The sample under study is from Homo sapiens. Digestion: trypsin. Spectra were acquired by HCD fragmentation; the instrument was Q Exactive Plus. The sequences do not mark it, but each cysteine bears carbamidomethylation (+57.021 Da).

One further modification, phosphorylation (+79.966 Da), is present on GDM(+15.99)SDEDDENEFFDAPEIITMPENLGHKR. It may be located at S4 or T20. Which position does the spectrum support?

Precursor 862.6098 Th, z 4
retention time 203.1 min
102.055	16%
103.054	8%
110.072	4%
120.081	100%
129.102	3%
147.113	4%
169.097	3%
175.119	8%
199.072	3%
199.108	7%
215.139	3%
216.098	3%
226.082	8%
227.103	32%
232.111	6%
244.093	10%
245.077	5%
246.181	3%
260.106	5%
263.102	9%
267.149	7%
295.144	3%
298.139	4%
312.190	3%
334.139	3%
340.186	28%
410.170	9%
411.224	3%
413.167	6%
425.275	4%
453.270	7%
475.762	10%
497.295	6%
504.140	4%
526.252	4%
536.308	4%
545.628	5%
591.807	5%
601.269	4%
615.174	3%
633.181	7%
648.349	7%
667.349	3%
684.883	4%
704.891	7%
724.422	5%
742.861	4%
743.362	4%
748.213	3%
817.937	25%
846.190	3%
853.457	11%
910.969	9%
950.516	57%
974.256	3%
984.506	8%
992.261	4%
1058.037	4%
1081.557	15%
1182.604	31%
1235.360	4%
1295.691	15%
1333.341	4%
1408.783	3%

The location is S4: GDM(+15.99)S(+79.97)DEDDENEFFDAPEIITMPENLGHKR. Fits S4, not T20: y14++ at 817.937, y10 at 1182.604 and y11 at 1295.691.

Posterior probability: 99%
Fragment assignments: 175.12 is y1; 497.30 is y4; 724.42 is y6; 853.46 is y7; 950.52 is y8; 475.76 is y8++; 1081.56 is y9; 1182.60 is y10; 591.81 is y10++; 1295.69 is y11; 648.35 is y11++; 1408.78 is y12; 704.89 is y12++; 817.94 is y14++; 545.63 is y14+++; 910.97 is y16++; 984.51 is y17++; 1058.04 is y18++; 846.19 is b7; 1333.34 is b11; 504.14 is b5-H3PO4; 633.18 is b6-H3PO4; 748.21 is b7-H3PO4; 1235.36 is b11-H3PO4; 169.10 is AP internal; 199.11 is PE-CO internal; 215.14 is IT internal; 216.10 is EN-CO internal; 226.08 is EN-H2O internal; 227.10 is PE internal; 244.09 is EN internal; 245.08 is DE internal; 263.10 is FD internal; 267.15 is FF-CO internal; 295.14 is FF internal; 298.14 is APE internal; 334.14 is FDA internal; 340.19 is PEI internal; 410.17 is FFD internal; 411.22 is APEI internal; 413.17 is DAPE internal; 453.27 is PEII internal; 102.06 is E immonium; 110.07 is H immonium; 120.08 is F immonium